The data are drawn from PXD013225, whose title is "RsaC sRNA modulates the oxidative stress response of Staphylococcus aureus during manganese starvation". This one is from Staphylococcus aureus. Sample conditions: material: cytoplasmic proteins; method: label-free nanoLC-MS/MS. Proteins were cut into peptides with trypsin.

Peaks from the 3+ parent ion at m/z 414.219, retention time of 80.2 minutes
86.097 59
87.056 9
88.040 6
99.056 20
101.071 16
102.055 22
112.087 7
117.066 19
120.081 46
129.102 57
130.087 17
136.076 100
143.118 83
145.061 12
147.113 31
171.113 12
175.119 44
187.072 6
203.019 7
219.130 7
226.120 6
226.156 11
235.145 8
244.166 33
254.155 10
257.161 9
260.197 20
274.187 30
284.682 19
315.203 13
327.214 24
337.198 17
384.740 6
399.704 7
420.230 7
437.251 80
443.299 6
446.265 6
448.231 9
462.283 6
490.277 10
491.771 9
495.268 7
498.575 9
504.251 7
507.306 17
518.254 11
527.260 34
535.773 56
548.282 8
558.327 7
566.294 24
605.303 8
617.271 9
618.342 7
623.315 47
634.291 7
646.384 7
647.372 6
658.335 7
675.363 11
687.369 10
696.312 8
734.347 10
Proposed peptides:
- GIRYQGEYVR | confident
Calculated mass: 1239.6360 Da
Share of listed intensity explained: 59%
Protein match: Large ribosomal subunit protein uL6 (rplF, Q99S36)
Position in protein: 161-170
Peak annotations: L/I immonium at 86.097 | Q immonium at 101.071 | E immonium at 102.055 | R-17 immonium at 112.087 | Y immonium at 136.076 | a2 at 143.118 | b2 at 171.113 | y1 at 175.119 | int(GE) at 187.072 | y3(2+) at 219.130 | y2-17 at 257.161 | y2 at 274.187 | b3 at 327.214 | y3 at 437.251 | int(RYQ) at 448.231 | a4 at 462.283 | b4 at 490.277 | y8-17(2+) at 527.260 | y8(2+) at 535.773 | y4-18 at 548.282 | y4 at 566.294 | y5-18 at 605.303 | b5 at 618.342 | y5 at 623.315 | b6-17 at 658.335 | b6 at 675.363 | y6-17 at 734.347
Probably co-isolated: GSNDRYFQEDKAPK, charge 4, m/z 414.45; its peaks: b2 at 145.061 | y1 at 147.113 | y2 at 244.166 | y3 at 315.203 | y4 at 443.299 | y5 at 558.327 | y6 at 687.369